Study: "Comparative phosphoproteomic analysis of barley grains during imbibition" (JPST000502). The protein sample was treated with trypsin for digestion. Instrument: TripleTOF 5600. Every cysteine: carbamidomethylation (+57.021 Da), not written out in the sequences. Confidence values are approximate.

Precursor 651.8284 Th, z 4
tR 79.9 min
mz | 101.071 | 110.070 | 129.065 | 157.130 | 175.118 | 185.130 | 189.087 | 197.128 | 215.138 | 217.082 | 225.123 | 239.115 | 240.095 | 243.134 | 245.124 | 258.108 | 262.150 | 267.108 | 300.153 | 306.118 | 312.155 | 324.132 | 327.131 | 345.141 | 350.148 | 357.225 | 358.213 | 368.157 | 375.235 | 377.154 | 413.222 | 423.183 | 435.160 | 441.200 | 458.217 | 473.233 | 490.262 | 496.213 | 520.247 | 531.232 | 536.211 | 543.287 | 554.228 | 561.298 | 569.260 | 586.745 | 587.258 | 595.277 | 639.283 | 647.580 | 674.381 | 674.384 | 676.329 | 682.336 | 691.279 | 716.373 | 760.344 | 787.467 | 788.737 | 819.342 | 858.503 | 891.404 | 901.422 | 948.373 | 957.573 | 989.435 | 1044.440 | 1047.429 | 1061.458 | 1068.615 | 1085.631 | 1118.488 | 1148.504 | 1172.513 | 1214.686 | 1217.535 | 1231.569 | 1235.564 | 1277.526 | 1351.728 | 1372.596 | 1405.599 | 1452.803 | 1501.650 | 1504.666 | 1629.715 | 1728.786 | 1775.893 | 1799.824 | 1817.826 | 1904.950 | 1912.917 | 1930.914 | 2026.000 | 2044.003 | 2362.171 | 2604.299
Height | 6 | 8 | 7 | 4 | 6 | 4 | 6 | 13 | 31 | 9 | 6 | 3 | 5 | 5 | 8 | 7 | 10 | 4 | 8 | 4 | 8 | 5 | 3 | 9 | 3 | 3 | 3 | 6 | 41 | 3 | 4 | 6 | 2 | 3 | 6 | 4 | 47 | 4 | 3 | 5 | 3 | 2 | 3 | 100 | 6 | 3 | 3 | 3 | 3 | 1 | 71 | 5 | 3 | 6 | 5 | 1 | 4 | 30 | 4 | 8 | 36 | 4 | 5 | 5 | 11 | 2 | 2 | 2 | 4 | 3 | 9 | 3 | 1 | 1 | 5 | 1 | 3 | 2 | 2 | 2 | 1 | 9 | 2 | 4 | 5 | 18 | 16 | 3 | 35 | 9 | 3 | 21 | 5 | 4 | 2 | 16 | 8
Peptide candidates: {"EISEQLEGHETHEQVAILADLSR": "99%"}
Precursor error: +0.7 ppm
Backbone bonds with an ion: 16 of 22
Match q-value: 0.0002
Measured neutral mass: 2603.284 Da
Order taken from the database: E1-I2, S3-Q5, G8-T11
Ions assigned: 175.118 y1, 262.150 y2, 375.235 y3, 490.262 y4, 561.298 y5, 674.384 y6, 787.467 y7, 858.503 y8, 957.573 y9, 1085.631 y10, 1214.686 y11, 1351.728 y12, 1775.893 y16, 1904.950 y17, 2362.171 y21, 243.134 b2, 587.258 b5, 760.344 b13 2+, 1817.826 b16, 1930.914 b17, 2044.003 b18, 245.124 y2-NH3, 357.225 y3-H2O, 358.213 y3-NH3, 473.233 y4-NH3, 543.287 y5-H2O, 1068.615 y10-NH3, 225.123 b2-H2O, 312.155 b3-H2O, 441.200 b4-H2O, 569.260 b5-H2O, 682.336 b6-H2O, 1235.564 b11-H2O, 1372.596 b12-H2O, 1501.650 b13-H2O, 1629.715 b14-H2O, 1728.786 b15-H2O, 1799.824 b16-H2O, 1912.917 b17-H2O, 2026.000 b18-H2O, 215.138 a2, 647.580 prec-NH3 4+, 2604.299 prec, 185.130 int AI, 189.087 int SE-CO, 217.082 int SE, 239.115 int TH, 258.108 int EQ, 267.108 int HE, 300.153 int LEG, 306.118 int EGH-H2O, 324.132 int EGH, 327.131 int SEQ-H2O, 345.141 int SEQ, 350.148 int HET-H2O, 368.157 int HET, 496.213 int THEQ, 101.071 immonium Q, 110.070 immonium H